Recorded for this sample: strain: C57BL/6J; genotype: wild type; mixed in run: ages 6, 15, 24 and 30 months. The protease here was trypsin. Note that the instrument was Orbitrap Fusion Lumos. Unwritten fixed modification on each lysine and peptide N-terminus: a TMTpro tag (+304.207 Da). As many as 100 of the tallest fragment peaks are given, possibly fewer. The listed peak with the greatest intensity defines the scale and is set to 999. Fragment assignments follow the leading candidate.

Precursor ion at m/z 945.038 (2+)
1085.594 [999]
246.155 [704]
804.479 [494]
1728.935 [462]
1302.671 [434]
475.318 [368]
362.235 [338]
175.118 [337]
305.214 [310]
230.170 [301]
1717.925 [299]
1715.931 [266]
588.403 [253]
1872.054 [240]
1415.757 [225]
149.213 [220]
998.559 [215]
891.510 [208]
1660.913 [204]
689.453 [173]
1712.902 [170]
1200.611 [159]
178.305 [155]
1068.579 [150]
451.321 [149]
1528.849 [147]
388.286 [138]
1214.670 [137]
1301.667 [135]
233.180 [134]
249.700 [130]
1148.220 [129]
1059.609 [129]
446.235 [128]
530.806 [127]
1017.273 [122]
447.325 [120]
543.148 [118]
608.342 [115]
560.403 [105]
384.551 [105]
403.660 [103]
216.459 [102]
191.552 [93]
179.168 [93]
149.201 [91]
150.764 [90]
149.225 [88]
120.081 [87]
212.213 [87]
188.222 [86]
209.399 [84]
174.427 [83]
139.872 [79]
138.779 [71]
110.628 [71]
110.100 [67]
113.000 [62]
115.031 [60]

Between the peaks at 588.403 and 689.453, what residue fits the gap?
Gap of 101.050 observed, consistent with residue mass 101.048 for threonine (T).

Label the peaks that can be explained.
y1 = 175.118; y2 = 246.155; intact tag = 305.214; b1 = 362.235; y4 = 446.235; a2 = 447.325; b2 = 475.318; a3 = 560.403; b3 = 588.403; b4 = 689.453; b5 = 804.479; b6 = 891.510; y10 = 998.559; b8 = 1059.609; y11 = 1085.594; y12 = 1200.611; y13 = 1301.667

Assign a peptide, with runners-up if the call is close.
GLLTDSPAATVLAEAR
Match confidence: 99%
Could also be: none found

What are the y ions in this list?
y1, y2, y4, y10, y11, y12 and y13.

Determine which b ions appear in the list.
b1, b2, b3, b4, b5, b6 and b8.